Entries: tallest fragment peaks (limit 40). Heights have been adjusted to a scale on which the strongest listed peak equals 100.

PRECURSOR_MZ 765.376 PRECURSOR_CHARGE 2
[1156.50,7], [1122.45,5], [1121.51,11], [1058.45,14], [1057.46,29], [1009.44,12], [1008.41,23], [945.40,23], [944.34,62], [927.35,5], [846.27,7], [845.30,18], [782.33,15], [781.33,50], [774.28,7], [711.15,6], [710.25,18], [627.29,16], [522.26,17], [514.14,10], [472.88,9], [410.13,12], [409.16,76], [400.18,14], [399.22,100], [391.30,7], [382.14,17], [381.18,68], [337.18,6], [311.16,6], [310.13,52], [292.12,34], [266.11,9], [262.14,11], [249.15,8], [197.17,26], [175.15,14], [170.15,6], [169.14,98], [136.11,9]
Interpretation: (-17.03)-QTPVLYAM(+15.99)LDHSR, probability 99%
Elemental formula: C67H104N18O21S | Calculated mass: 1528.7344 Da | Protein's organism: Mus musculus
Marked peaks: 399.22 y3; 409.16 b4; 381.18 a4 or y3-H2O; 310.13 b3; 292.12 b3-H2O; 1008.41 y8; 845.30 y7; 522.26 b5; 627.29 y5; 400.18 y3 iso1; 175.15 y1; 410.13 b4 iso1; 1009.44 y8 iso1; 1121.51 y9; 262.14 y2; 514.14 y4; 136.11 imm(Y); 846.27 y7 iso1; 391.30 b4-H2O; 774.28 y6; 1122.45 y9 iso1

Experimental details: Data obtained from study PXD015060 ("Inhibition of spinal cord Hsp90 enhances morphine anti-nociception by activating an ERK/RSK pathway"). The sample under study is from Mus musculus. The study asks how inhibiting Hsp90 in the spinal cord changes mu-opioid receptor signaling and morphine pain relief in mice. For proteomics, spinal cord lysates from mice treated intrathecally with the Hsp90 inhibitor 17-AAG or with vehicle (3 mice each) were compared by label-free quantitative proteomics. The sample: material: spinal cord lysate; extract: SDS-PAGE gel slice, in-gel trypsin digest. The spectra were recorded on Orbitrap Fusion Lumos. Fragments were measured at unit resolution, so match them within 0.5 m/z.